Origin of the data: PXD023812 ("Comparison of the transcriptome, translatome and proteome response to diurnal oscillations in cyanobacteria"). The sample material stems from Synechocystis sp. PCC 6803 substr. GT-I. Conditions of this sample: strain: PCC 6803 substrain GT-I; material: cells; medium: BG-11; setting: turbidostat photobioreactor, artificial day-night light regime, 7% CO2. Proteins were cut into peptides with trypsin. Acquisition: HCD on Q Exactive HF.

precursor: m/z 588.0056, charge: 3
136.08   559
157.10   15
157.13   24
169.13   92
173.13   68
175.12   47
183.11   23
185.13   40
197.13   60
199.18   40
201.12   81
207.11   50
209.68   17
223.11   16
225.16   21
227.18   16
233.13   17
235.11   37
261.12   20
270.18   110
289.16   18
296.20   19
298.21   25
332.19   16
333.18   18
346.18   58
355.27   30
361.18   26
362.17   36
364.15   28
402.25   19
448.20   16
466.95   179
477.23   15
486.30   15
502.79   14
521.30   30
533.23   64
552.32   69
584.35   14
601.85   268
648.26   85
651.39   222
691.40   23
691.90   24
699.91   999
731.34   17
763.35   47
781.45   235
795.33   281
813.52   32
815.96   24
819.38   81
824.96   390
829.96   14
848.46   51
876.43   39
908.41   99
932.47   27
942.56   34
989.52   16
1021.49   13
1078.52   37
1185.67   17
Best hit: ISYPVVVRPSYVLGGR
Est. probability: 0.99
Other contenders: none in contention
PTMs: none | Elemental formula: C82H132N22O21 | Intensity explained: 73% | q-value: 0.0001 | Order taken from the database: P9-V12
Fragment ions:
699.91: y13++
136.08: Imm-Y
824.96: y15++
601.85: y11++
781.45: y14++
651.39: y12++
466.95: y13+++
270.18: internal VLG
169.13: internal PV-CO
201.12: b2
552.32: y10++
173.13: a2
197.13: internal PV
346.18: b3-H2O
848.46: y8
175.12: y1
521.30: y14+++
298.21: internal VVV
815.96: y15-H2O++
691.90: y13-NH3++ 13C
691.40: y13-NH3++
183.11: b2-H2O
261.12: internal YP
402.25: y4
296.20: internal PVV
289.16: y3
1185.67: y11-NH3
233.13: internal YP-CO
502.79: y9++
Likely also present: AYELITTPLR (2+), giving b2 235.11, b3 364.15, b4 477.23, y4 486.30, y7 813.52, y8 942.56